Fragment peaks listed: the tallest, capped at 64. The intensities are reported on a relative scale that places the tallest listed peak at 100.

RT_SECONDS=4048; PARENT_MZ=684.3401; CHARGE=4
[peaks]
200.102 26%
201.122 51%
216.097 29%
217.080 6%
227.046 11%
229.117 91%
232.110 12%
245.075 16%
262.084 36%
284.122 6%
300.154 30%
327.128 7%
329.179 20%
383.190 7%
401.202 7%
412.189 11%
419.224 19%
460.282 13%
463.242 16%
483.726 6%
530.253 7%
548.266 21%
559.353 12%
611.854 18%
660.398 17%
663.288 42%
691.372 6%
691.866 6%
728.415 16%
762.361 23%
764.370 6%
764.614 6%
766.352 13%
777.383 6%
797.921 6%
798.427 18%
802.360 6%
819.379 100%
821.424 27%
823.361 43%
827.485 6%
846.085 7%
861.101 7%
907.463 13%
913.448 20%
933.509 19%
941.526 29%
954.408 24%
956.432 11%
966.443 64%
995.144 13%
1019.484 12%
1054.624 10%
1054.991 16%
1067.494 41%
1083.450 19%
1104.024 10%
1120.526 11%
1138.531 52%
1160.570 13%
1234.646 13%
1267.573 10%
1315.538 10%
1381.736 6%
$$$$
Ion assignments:
- 823.36: y7
- 200.10: b2
- 954.41: y8
- 1083.45: y9
- 463.24: y3
- 1160.57: y20(2+)
- 766.35: y6
- 412.19: y7(2+)
- 1315.54: y11
- 1104.02: y19(2+)
Peptide call: AQSQLVAGIKYFLTMEMGSTDC(+57.02)RK
Posterior probability: 0.90
PTMs: carbamidomethylation on C22
Elemental formula: C117H192N32O37S3
Error: +0.9 ppm
Intensity explained: 15%
Bond coverage: 9 of 23
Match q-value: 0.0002
Precursor neutral mass: 2733.331 Da
Order taken from the database: A1-Q2, S3-Q4, V6-L13, T14-M15, S19-D21, C22-K24

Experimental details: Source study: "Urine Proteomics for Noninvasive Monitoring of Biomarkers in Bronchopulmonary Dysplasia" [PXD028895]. Sample from Homo sapiens. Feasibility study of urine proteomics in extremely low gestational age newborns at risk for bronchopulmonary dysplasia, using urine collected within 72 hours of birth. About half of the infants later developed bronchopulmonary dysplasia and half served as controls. Proteolysis was carried out with trypsin. Spectra were acquired by HCD fragmentation; the instrument was Q Exactive.